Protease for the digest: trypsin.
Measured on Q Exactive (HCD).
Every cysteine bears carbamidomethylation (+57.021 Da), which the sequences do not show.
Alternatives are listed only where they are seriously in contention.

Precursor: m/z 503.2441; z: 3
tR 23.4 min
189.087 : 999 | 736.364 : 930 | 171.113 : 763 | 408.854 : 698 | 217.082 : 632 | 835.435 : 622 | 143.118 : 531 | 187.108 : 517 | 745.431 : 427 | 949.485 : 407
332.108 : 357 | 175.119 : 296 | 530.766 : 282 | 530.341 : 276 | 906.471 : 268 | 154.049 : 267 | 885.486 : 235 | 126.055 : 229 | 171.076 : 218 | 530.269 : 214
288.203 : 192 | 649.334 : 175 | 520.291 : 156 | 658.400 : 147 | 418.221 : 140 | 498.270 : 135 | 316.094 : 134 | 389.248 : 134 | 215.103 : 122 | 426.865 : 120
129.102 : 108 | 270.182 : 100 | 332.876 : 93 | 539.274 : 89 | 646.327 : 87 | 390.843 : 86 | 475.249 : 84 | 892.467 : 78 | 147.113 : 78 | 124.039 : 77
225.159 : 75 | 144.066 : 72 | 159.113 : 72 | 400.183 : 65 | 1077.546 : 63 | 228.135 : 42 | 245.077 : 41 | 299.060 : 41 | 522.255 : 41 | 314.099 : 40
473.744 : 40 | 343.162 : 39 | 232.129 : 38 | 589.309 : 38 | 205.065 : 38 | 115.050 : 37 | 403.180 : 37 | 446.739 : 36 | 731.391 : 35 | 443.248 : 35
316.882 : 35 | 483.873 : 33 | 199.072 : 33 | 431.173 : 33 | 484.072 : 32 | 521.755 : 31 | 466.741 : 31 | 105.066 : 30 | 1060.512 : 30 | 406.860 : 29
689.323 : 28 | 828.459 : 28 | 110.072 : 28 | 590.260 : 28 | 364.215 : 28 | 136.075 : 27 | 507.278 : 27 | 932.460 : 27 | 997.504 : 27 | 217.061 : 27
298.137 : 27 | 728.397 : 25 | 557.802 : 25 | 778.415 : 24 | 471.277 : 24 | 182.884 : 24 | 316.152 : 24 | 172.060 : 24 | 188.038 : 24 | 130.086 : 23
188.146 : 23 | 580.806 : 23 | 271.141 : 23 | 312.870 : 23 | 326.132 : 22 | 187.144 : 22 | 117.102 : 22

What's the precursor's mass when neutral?
The m/z less the proton mass (1.00728), all multiplied by 3, is 1506.710 Da.

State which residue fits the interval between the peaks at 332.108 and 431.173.
Subtraction gives 99.065, which matches the residue mass of valine (V) (99.068).

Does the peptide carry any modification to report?
Yes, this peptide has oxidation on M7 and a diglycine remnant of ubiquitin on K10.

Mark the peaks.
y1: 175.119
a2: 189.087
b2-H2O: 199.072
b2: 217.082
y2: 288.203
b3-H2O: 314.099
b3: 332.108
DVQ internal: 343.162
y5-H2O^2+: 364.215
DVQG internal: 400.183
a4: 403.180
b4: 431.173
y7-CH4SO^2+: 443.248
y6^2+: 446.739
y7^2+: 475.249
y8-CH4SO^2+: 507.278
y8-H2O^2+: 530.269
y3: 530.341
y8-NH3^2+: 530.766
y8^2+: 539.274
y10^2+: 646.327
y4: 658.400
y5: 745.431
y7-CH4SO: 885.486
y6: 892.467
y7-NH3: 932.460
y7: 949.485
y8-NH3: 1060.512
y8: 1077.546

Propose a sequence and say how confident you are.
SEDVQGM(ox)SQK(gg)IR - secure, 99%

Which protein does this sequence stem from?
Protein mono-ADP-ribosyltransferase PARP14 (Parp14, Q2EMV9), residues 437 to 448.

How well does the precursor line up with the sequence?
m/z (calc) = 503.2438; error = +0.5 ppm.

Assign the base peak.
The peak at m/z 189.087 comes from a2, that is, the first 2 residues (SE), charge 1+, minus CO.

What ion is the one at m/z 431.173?
At m/z 431.173: b4, corresponding to the first 4 residues (SEDV), charge 1+.